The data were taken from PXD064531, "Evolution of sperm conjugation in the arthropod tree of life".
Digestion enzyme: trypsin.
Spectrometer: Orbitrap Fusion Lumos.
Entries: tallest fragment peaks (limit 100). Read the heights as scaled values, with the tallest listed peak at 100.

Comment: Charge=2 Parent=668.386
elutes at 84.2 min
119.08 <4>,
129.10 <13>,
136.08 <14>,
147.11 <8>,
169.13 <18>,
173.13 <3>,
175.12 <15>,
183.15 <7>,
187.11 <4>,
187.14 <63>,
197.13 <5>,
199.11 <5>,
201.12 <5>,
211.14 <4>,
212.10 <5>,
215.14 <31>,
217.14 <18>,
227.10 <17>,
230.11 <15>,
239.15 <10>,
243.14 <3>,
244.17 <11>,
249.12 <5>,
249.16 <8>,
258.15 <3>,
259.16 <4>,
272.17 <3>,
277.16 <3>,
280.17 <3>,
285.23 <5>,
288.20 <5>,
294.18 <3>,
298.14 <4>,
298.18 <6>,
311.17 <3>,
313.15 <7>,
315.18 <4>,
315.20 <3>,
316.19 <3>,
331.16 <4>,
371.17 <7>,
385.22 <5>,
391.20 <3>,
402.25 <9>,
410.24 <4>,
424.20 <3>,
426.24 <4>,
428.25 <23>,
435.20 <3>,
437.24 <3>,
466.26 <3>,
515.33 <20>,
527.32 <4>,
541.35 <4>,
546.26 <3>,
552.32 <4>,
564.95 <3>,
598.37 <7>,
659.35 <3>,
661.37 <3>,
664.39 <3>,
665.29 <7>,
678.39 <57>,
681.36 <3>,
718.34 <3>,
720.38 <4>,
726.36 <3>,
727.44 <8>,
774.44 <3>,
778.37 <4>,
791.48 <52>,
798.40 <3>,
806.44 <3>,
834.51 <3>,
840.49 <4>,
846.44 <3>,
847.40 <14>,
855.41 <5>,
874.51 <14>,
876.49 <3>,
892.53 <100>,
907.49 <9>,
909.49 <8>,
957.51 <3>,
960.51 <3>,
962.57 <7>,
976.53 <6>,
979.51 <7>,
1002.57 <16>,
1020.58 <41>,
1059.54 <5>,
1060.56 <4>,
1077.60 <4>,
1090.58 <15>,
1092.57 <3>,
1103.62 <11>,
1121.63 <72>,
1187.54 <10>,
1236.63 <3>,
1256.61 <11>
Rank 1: TLTQTLYLNLR
Reliability: near certain
Modifications: none
Formula: C60H102N16O18
Monoisotopic mass: 1334.7558 Da
Backbone bonds with an ion: 9 of 10
Measured neutral mass: 1334.757 Da
Stretches of unproven order: T1-L2
Marked peaks: 175.12 (y1); 288.20 (y2); 402.25 (y3); 515.33 (y4); 678.39 (y5); 791.48 (y6); 892.53 (y7); 1020.58 (y8); 1121.63 (y9); 215.14 (b2); 316.19 (b3); 385.22 (y3-NH3); 661.37 (y5-NH3); 874.51 (y7-H2O); 1002.57 (y8-H2O); 1103.62 (y9-H2O); 552.32 (y9-H2O^2+); 197.13 (b2-H2O); 298.18 (b3-H2O); 426.24 (b4-H2O); 187.14 (a2); 212.10 (int TQ-H2O); 230.11 (int TQ); 249.16 (int LY-CO); 277.16 (int LY); 313.15 (int TQT-H2O); 331.16 (int TQT); 391.20 (int YLN); 136.08 (immonium Y)